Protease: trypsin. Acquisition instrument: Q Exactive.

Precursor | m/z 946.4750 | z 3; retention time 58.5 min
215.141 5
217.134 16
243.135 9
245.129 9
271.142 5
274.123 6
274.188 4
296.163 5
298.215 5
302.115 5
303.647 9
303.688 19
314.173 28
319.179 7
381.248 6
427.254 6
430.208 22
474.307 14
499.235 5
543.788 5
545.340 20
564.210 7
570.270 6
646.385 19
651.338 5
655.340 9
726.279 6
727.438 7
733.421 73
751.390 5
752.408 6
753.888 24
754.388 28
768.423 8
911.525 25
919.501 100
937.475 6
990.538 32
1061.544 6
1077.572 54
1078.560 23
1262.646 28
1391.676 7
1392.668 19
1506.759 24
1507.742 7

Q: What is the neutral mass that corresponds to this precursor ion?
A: 2836.403 Da, i.e. (m/z − 1.00728) × 3.

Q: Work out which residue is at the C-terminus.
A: Arginine, symbol R.

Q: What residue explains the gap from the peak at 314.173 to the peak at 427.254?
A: The gap comes to 113.081. The residue that fits is leucine or isoleucine (L/I), residue mass 113.084.

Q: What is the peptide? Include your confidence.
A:
* ELAIANGVWDFDPFGQSAWSTASLVR (high)

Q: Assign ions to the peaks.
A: 274.188 = y2+ +VR; 474.307 = y4+ +SL; 545.340 = y5+ +A; 646.385 = y6+ +T; 733.421 = y7+ +S; 919.501 = y8+ +W; 990.538 = y9+ +A; 1077.572 = y10+ +S; 1262.646 = y12+ +GQ; 1506.759 = y14+ +PF; 753.888 = y14++; 243.135 = b2+ +EL; 314.173 = b3+ +A; 427.254 = b4+ +I; 768.423 = b8+; 1392.668 = y13-NH3+; 296.163 = b3-H2O+; 651.338 = b7-H2O+; 751.390 = b8-NH3+; 937.475 = b9-NH3+; 215.141 = a2+; 217.134 = int. PF-CO; 245.129 = int. PF; 271.142 = int. NGV; 298.215 = int. LAI; 302.115 = int. WD; 430.208 = int. PFGQ; 564.210 = int. WDFD; 754.388 = y14++ isotope